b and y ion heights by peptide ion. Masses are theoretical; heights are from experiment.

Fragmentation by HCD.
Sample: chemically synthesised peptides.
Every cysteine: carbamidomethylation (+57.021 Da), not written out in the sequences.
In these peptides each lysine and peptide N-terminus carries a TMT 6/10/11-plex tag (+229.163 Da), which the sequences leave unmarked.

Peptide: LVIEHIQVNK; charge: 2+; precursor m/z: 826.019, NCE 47
-----
(343.254, 100) <b1>
(376.276, 15) <y1>
(411.258, 3) <b5++>
(442.323, 80) <b2>
(490.319, 17) <y2>
(555.407, 31) <b3>
(589.387, 9) <y3>
(684.449, 47) <b4>
(717.446, 9) <y4>
(821.508, 11) <b5>
(830.530, 4) <y5>
(934.592, 2) <b6>
(967.589, 1) <y6>
-----

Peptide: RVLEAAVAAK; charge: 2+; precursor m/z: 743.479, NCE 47
-----
(376.276, 100) <y1>
(386.271, 92) <b1>
(399.755, 6) <b5++>
(435.274, 6) <b6++>
(447.313, 47) <y2>
(485.340, 14) <b2>
(518.350, 40) <y3>
(598.424, 12) <b3>
(617.418, 20) <y4>
(688.456, 12) <y5>
(727.466, 48) <b4>
(759.493, 13) <y6>
(798.503, 16) <b5>
(869.541, 22) <b6>
(888.535, 7) <y7>
(968.609, 12) <b7>
(1039.646, 7) <b8>
(1100.688, 4) <y9>
-----

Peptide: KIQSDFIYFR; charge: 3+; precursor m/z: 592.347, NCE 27
-----
(175.119, 37) <y1>
(294.218, 18) <b1++>
(322.187, 4) <y2>
(350.760, 20) <b2++>
(414.789, 26) <b3++>
(458.305, 4) <b4++>
(485.251, 5) <y3>
(515.818, 100) <b5++>
(587.428, 3) <b1>
(589.353, 44) <b6++>
(598.335, 3) <y4>
(645.895, 54) <b7++>
(727.426, 33) <b8++>
(745.403, 30) <y5>
(800.961, 10) <b9++>
(860.430, 3) <y6>
(947.462, 8) <y7>
(1075.521, 4) <y8>
(1188.605, 3) <y9>
-----

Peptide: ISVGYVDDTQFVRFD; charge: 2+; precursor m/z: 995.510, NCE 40
-----
(281.113, 9) <y2>
(343.254, 86) <b1>
(430.286, 100) <b2>
(437.214, 15) <y3>
(529.355, 33) <b3>
(536.283, 10) <y4>
(586.376, 54) <b4>
(683.351, 11) <y5>
(749.440, 57) <b5>
(811.410, 7) <y6>
(848.508, 24) <b6>
(912.457, 97) <y7>
(963.535, 22) <b7>
(1027.484, 50) <y8>
(1078.562, 28) <b8>
(1142.511, 5) <y9>
(1179.609, 10) <b9>
(1241.580, 7) <y10>
(1404.643, 4) <y11>
(1461.664, 8) <y12>
(1647.765, 9) <y14>
-----

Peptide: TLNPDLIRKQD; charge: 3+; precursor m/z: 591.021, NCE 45
-----
(134.045, 2) <y1>
(331.218, 60) <b1>
(388.235, 3) <y4++>
(444.302, 50) <b2>
(444.777, 4) <y5++>
(501.319, 64) <y6++>
(558.345, 100) <b3>
(607.359, 9) <y8++>
(619.361, 25) <y3>
(655.398, 3) <b4>
(664.380, 6) <y9++>
(720.922, 7) <y10++>
(770.425, 70) <b5>
(883.509, 9) <b6>
(996.593, 4) <b7>
(1001.630, 7) <y6>
(1213.710, 7) <y8>
-----

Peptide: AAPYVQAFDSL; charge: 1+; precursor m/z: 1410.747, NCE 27
-----
(301.207, 20) <b1>
(372.244, 80) <b2>
(469.297, 5) <b3>
(632.361, 38) <b4>
(731.429, 85) <b5>
(859.488, 71) <b6>
(930.525, 70) <b7>
(1039.510, 46) <y9>
(1077.593, 43) <b8>
(1110.547, 20) <y10>
(1192.620, 100) <b9>
(1279.652, 31) <b10>
-----